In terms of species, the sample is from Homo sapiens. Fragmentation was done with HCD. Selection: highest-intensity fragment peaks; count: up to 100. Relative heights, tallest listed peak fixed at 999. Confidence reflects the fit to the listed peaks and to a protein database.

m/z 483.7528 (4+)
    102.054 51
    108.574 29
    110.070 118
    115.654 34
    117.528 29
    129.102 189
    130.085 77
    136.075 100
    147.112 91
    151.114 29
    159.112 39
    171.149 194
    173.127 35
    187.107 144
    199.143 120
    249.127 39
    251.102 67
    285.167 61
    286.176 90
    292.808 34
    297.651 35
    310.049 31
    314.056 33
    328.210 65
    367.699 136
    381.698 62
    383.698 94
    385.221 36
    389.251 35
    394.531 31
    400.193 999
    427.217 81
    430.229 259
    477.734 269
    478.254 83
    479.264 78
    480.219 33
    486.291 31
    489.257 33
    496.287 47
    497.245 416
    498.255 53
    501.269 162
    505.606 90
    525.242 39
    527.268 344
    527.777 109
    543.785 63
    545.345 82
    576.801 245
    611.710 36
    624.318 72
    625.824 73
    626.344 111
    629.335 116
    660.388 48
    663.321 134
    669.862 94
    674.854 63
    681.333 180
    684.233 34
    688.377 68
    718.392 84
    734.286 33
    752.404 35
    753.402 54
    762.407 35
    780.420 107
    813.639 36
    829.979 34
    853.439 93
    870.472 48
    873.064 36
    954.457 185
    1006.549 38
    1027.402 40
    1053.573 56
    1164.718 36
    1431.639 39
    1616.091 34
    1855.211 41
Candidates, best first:
1. RQDPPSVVVTSHQAPGEK (0.99)
Modifications: none
Calculated monoisotopic mass: 1930.9861 Da
Matched intensity: 67%
Backbone bonds with an ion: 14 of 17
Protein match: Zinc-alpha-2-glycoprotein (AZGP1, P25311)
Residues: 203-220
Taxon: Homo sapiens
Stretches of unproven order: R1-Q2, P15-E17
Assignments:
147.11  y1
430.23  y4
501.27  y5
629.34  y6
383.70  y7²⁺
427.22  y8²⁺
954.46  y9
477.73  y9²⁺
527.27  y10²⁺
576.80  y11²⁺
626.34  y12²⁺
669.86  y13²⁺
718.39  y14²⁺
479.26  y14³⁺
285.17  b2
400.19  b3
497.25  b4
249.13  b4²⁺
297.65  b5²⁺
681.33  b6
129.10  y1-H2O
130.09  y1-NH3
480.22  b4-NH3
663.32  b6-H2O
381.70  b7-H2O²⁺
159.11  SV-CO internal
171.15  VV-CO internal
187.11  SV internal
199.14  VV internal
286.18  SVV internal
102.05  immonium E
110.07  immonium H